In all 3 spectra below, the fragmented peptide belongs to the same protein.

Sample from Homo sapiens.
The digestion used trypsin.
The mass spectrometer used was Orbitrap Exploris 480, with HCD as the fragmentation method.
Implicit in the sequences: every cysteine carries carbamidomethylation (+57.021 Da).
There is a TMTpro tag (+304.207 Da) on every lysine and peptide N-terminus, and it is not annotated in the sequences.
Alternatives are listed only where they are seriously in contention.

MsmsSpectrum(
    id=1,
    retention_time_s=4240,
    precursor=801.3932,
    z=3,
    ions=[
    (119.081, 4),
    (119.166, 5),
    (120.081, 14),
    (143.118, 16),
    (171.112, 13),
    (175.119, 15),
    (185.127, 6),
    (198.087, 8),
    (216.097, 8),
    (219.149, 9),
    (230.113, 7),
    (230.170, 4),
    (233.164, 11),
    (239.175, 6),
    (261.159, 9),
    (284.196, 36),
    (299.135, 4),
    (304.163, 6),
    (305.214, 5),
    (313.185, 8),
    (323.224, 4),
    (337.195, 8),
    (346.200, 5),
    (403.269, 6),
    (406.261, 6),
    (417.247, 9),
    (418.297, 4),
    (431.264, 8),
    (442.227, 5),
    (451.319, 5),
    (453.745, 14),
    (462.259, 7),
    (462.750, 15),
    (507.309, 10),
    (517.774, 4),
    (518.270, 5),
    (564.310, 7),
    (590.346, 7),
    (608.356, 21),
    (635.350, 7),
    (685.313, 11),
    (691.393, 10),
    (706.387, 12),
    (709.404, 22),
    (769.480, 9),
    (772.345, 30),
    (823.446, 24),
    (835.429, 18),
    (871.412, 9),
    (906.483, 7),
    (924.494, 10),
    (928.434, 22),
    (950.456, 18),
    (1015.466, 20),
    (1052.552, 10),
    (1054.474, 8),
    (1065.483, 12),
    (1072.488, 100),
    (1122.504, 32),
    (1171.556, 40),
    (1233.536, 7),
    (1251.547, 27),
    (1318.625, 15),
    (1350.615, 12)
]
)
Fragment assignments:
175.119,y1+
304.163,y2+
417.247,y3+
564.310,y4+
635.350,y5+
706.387,y6+
835.429,y7+
950.456,y8+
1065.483,y9+
1122.504,y10+
1251.547,y11+
1350.615,y12+
406.261,b1+
507.309,b2+
608.356,b3+
709.404,b4+
823.446,b5+
924.494,b6+
1052.552,b7+
1233.536,y11-H2O+
590.346,b3-H2O+
691.393,b4-H2O+
906.483,b6-H2O+
120.081,imm F
305.214,cleaved tag
Sequence: TTTTNTQVEGDDEAAFLER 0.99

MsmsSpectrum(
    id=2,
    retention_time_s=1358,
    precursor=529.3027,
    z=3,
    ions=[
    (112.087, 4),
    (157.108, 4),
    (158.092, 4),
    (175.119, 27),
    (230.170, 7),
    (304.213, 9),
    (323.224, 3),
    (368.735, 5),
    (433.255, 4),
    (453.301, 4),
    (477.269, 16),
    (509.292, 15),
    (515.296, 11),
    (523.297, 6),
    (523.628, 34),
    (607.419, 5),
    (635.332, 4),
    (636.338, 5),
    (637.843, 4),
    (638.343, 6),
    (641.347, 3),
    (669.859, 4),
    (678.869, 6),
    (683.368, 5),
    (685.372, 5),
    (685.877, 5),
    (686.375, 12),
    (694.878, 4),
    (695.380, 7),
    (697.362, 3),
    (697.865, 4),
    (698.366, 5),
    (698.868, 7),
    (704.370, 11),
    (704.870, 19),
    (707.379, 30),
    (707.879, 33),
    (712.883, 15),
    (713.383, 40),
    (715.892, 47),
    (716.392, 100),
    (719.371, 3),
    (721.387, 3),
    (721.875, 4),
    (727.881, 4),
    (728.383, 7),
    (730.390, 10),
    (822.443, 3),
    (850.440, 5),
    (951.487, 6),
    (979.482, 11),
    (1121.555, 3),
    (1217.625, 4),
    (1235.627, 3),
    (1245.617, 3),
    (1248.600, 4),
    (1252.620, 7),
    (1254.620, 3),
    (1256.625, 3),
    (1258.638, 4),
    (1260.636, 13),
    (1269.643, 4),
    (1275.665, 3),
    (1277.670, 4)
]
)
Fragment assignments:
175.119,y1+
607.419,y2+
304.213,y2++
368.735,y3++
433.255,y4++
850.440,b4+
979.482,b5+
157.108,y1-H2O+
158.092,y1-NH3+
704.370,b3-NH3+
822.443,a4+
951.487,a5+
523.297,precursor-H2O+++
523.628,precursor-NH3+++
112.087,imm R-NH3
Sequence: MREEEKR 0.95

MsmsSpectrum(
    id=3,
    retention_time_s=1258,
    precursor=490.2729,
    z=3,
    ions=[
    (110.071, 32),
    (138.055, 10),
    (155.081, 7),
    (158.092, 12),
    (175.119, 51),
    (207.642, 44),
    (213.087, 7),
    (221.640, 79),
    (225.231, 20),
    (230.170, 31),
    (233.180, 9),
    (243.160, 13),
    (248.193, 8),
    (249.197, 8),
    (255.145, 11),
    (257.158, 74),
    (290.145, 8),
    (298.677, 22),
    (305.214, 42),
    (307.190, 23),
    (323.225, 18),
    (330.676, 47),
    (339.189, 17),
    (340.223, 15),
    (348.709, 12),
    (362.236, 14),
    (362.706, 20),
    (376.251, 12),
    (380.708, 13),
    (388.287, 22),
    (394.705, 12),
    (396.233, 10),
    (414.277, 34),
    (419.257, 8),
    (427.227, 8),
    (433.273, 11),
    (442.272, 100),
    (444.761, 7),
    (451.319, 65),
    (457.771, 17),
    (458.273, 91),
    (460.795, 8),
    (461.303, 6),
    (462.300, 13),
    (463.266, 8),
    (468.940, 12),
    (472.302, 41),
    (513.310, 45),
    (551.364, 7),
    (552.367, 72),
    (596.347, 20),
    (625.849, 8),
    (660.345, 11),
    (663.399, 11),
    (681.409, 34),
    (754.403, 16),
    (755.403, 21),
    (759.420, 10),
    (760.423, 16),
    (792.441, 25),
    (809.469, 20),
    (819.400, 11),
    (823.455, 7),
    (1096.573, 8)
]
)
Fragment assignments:
451.319,y1+
552.367,y2+
681.409,y3+
809.469,y4+
442.272,b1+
221.640,b1++
513.310,b2+
257.158,b2++
660.345,b3+
330.676,b3++
394.705,b4++
663.399,y3-H2O+
792.441,y4-NH3+
396.233,y4-H2O++
596.347,b3-CH4SO+
414.277,a1+
468.940,precursor-CH4SO+++
110.071,imm H
305.214,cleaved tag
Sequence: HAM(ox)QETK 0.99

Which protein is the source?
Caldesmon (CALD1, Q05682).

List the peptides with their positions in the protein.
TTTTNTQVEGDDEAAFLER (81-99), MREEEKR (317-323), HAMQETK (397-403).

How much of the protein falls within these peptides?
Residues covered: 33; residues in the protein: 793; coverage: 4%.